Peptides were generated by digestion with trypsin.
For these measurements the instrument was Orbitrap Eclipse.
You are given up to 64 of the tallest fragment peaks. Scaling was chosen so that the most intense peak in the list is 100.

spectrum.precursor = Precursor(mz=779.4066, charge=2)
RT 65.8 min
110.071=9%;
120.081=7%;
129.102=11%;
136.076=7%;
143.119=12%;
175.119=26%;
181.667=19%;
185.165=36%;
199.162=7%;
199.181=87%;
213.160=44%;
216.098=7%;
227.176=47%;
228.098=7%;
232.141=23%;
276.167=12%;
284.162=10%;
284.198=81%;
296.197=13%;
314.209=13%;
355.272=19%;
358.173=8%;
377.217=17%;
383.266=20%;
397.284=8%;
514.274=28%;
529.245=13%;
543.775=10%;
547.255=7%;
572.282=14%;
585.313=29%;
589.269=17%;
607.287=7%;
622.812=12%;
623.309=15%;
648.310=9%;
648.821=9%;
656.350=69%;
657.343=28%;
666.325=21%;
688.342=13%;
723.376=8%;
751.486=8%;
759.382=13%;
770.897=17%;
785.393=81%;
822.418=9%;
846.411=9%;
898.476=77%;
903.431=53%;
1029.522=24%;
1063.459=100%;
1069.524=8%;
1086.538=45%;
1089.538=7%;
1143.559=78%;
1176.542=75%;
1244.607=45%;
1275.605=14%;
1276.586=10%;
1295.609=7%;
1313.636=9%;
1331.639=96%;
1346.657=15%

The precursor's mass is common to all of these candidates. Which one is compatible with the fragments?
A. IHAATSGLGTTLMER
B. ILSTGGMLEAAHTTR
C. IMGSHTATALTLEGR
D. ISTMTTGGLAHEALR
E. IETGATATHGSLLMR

B, which is ILSTGGMLEAAHTTR.

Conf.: secure
Matched peaks: 175.119 = y1 | 276.167 = y2 | 377.217 = y3 | 514.274 = y4 | 585.313 = y5 | 656.350 = y6 | 785.393 = y7 | 898.476 = y8 | 1029.522 = y9 | 1086.538 = y10 | 543.775 = y10²⁺ | 1143.559 = y11 | 572.282 = y11²⁺ | 1244.607 = y12 | 622.812 = y12²⁺ | 1331.639 = y13 | 666.325 = y13²⁺ | 227.176 = b2 | 314.209 = b3 | 1313.636 = y13-H2O | 296.197 = b3-H2O | 199.181 = a2 | 770.897 = p-NH3²⁺ | 216.098 = int. TGG | 110.071 = imm(H) | 623.309 = y12²⁺+i
Probable co-eluting peptide: VLAVIC[Carbamidomethyl]GSAVNQDGR (2+), giving 213.160 = b2 | 232.141 = y2 | 284.198 = b3 | 383.266 = b4 | 589.269 = y5 | 688.342 = y6 | 759.382 = y7 | 846.411 = y8 | 903.431 = y9 | 1063.459 = y10 | 1176.542 = y11 | 1346.657 = y13